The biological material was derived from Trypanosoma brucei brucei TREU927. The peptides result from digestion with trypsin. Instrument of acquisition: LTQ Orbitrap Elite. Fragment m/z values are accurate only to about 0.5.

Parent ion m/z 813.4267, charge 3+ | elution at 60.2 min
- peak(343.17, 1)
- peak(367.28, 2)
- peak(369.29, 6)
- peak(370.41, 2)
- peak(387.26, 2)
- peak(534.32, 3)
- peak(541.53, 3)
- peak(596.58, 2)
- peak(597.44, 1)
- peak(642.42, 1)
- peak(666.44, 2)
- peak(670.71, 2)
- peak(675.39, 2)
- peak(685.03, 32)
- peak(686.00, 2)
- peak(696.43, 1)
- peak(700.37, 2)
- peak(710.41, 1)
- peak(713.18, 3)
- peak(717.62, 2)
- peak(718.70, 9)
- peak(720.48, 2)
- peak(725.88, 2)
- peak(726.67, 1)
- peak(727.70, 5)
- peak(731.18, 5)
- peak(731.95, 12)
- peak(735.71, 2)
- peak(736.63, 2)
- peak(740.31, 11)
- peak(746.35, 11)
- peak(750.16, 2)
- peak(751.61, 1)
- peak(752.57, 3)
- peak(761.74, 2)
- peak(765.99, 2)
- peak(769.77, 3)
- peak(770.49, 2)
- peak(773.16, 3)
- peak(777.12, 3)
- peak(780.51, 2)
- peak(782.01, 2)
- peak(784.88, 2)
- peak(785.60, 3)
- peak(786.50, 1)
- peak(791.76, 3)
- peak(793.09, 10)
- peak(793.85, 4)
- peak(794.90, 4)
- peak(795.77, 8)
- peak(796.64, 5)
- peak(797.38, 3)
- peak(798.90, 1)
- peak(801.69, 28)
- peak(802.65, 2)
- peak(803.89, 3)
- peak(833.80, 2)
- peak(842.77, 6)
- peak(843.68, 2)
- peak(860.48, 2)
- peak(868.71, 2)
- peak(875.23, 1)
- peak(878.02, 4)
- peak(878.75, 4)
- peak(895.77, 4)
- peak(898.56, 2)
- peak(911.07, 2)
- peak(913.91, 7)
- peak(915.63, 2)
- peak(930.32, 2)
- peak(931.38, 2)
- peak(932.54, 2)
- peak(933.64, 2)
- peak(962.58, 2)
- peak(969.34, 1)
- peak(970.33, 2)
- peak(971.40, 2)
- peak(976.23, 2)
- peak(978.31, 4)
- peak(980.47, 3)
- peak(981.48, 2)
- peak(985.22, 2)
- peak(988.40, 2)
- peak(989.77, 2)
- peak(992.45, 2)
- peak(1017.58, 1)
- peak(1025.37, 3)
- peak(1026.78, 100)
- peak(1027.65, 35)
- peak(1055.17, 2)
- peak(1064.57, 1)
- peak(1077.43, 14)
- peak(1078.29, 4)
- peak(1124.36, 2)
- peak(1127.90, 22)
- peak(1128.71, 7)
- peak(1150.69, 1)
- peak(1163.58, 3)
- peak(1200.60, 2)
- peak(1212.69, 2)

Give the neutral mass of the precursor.
Subtract 1.00728 from the m/z and multiply the result by 3: 2437.258 Da.

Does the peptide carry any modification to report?
No reportable modification.

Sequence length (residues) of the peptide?
It contains 23 residues.

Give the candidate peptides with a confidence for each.
IATTPEAADDLMQPIRDVGGVLR [confident]

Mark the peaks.
| m/z | ion |
|---|---|
| 685.03 | y19^3 |
| 878.02 | y16^2 |
| 1026.78 | y19^2 or b20^2 |
| 1077.43 | y20^2 |
| 1127.90 | y21^2 |

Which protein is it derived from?
Uncharacterized protein (Tb06.26G9.1060, Q586Z4), residues 149 to 171.